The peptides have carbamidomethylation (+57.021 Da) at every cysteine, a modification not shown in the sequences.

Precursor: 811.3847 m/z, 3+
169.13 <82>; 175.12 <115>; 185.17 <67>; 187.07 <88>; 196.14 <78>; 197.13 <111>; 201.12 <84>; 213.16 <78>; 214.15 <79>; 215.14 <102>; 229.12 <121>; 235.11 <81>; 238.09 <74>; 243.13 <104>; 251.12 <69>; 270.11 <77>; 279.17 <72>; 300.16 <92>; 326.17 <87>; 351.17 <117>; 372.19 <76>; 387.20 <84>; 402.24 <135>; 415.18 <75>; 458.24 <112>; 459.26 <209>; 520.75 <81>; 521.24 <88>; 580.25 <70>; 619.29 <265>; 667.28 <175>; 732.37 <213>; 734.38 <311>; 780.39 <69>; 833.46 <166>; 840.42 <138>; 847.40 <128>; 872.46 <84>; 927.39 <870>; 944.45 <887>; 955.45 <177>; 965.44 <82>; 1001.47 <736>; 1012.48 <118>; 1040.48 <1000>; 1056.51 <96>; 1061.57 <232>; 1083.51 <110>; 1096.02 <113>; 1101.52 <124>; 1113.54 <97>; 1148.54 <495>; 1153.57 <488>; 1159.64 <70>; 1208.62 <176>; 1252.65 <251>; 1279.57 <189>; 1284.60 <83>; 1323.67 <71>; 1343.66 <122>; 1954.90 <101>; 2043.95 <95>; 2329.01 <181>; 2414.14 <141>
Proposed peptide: [Carbamyl]-NLHGDSPYLIMFGPDICGPGTK (low)
Peak annotations: y4 at 402.24, y5 at 459.26, y6 at 619.29, y7 at 732.37, y8 at 847.40, y9 at 944.45, y10 at 1001.47, y11 at 1148.54, y12 at 1279.57, b5 at 580.25, b6 at 667.28, b8 at 927.39, b9 at 1040.48, b9^2 at 520.75, b10 at 1153.57, b11 at 1284.60, a9 at 1012.48, int. DI-CO at 201.12, int. DI at 229.12, int. GPD at 270.11, int. PDI at 326.17

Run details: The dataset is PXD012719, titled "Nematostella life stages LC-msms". The material is from Nematostella vectensis. Protein cleavage by trypsin. Instrument: Q Exactive. Fragments with a clear isotope pattern were recalculated as singly charged ions.